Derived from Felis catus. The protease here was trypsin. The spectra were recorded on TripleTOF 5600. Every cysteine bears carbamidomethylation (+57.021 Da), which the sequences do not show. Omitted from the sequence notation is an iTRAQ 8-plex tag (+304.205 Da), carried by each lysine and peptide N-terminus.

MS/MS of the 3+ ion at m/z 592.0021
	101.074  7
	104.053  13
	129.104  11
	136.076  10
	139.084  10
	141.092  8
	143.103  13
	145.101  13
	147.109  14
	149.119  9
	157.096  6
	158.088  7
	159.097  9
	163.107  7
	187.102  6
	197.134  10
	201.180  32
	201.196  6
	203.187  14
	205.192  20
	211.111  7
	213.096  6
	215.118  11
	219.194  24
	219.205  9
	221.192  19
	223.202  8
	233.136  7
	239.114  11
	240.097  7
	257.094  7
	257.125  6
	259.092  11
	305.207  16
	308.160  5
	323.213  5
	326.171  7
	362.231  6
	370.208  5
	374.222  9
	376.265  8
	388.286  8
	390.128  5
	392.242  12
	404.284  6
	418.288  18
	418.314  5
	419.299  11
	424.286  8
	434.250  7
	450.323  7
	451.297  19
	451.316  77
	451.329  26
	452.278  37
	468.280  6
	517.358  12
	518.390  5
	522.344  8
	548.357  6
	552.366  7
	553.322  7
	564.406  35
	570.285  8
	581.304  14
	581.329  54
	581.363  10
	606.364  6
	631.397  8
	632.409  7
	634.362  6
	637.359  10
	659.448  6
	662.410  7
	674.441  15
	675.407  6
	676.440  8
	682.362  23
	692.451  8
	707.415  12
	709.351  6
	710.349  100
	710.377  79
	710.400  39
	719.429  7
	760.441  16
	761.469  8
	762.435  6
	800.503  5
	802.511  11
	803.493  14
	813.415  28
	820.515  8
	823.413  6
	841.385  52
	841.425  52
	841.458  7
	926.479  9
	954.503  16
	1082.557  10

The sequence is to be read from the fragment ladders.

The precursor sits at m/z 592.0021 with charge 3+, so the neutral mass is 1772.984 Da.

y ladder from the C-terminus, baseline water + proton = 19.018:
y1 451.316: +432.298 = K(+304.21)
y2 564.406: +113.090 = L/I
y3 692.451: +128.045 = Q
y4 820.515: +128.064 = Q
From the final y ion to the whole peptide (MH+): 953.48 = a gap (residues unknown)

The b series is read from the N-terminus and starts from a proton (1.007):
b1 452.278: +451.271 = F with the terminal +304.21
b2 581.329: +129.051 = E
b3 710.377: +129.048 = E
b4 841.425: +131.048 = M
b5 954.503: +113.078 = L/I
b6 1082.557: +128.054 = Q
The last b ion falls 673.42 short of MH+ minus water, which corresponds to a gap (residues unknown)

FEEMIQQIK matches; calculated mass 1772.996 Da. Caveat: nothing in these steps tells L from I.

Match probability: 0.99
Peaks accounted for:
451.316: y1 +K
564.406: y2 +I
692.451: y3 +Q
820.515: y4 +Q
452.278: b1 +F
581.329: b2 +E
710.377: b3 +E
841.425: b4 +M
954.503: b5 +I
1082.557: b6 +Q
802.511: y4-H2O
803.493: y4-NH3
823.413: b4-H2O
424.286: a1
553.322: a2
682.362: a3
813.415: a4
370.208: internal IQQ
104.053: imm. M